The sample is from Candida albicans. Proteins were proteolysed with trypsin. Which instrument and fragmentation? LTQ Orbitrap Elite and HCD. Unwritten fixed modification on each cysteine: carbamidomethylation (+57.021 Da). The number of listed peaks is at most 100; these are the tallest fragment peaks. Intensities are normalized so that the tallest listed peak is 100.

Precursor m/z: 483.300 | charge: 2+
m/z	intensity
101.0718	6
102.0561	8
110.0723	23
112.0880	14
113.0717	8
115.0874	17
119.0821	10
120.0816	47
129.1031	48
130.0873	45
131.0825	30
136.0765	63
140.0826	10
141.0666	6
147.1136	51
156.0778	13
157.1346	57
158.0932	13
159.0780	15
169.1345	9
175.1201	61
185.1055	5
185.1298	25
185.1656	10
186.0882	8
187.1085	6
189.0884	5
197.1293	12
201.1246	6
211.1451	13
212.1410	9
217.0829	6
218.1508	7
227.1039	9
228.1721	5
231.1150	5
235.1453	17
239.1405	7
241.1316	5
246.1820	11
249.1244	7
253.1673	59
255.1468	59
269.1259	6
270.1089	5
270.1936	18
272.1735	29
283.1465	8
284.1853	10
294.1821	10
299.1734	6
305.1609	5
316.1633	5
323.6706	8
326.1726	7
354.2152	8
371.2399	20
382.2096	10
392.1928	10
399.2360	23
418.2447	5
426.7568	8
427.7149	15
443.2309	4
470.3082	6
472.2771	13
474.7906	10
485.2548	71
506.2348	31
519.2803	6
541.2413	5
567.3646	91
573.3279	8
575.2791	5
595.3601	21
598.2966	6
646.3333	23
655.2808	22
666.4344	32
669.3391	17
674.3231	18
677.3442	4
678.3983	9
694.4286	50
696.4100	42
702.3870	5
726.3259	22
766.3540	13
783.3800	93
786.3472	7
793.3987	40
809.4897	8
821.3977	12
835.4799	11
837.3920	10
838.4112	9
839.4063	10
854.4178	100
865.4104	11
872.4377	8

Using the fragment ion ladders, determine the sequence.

The precursor at m/z 483.300 with charge 2+ has a neutral mass of 964.585 Da.

y ions read from the C-terminal end; the starting point is water plus a proton (19.018):
y1 175.1201: +156.1023 = R
y2 272.1735: +97.0534 = P
y3 371.2399: +99.0664 = V
y4 470.3082: +99.0683 = V
y5 567.3646: +97.0564 = P
y6 696.4100: +129.0454 = E
The gap from the last y ion to the whole peptide (MH+) is 269.18, which corresponds to perhaps L/I + R (order unknown)

From a start of one proton (1.007), the b ions read from the N-terminal end:
b2 270.1936: +269.1863 = perhaps L/I + R (order unknown)
b3 399.2360: +129.0424 = E
b5 595.3601: +196.1241 = perhaps P + V (order unknown)
b6 694.4286: +99.0685 = V
Last b -> MH+ - H2O (whole peptide): 253.15 = perhaps P + R (order unknown)

Partial sequence: [269.1863 Da]EPVVPR.

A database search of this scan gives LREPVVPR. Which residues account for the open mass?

LR weighs 269.185, for the gap of 269.1863.
The peptide's calculated mass is 964.582 Da.

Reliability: 0.99
Marked peaks:
102.06 Imm-E
112.09 Imm-R-17
158.09 y1-17
175.12 y1
253.17 b2-17
255.15 y2-17
270.19 b2
272.17 y2
284.19 y5^2
326.17 internal EPV
354.22 y3-17
371.24 y3
382.21 b3-17
399.24 b3
418.24 y7-17^2
426.76 y7^2
470.31 y4
474.79 p-17^2
567.36 y5
595.36 b5
666.43 a6
678.40 y6-18
694.43 b6
696.41 y6
835.48 y7-17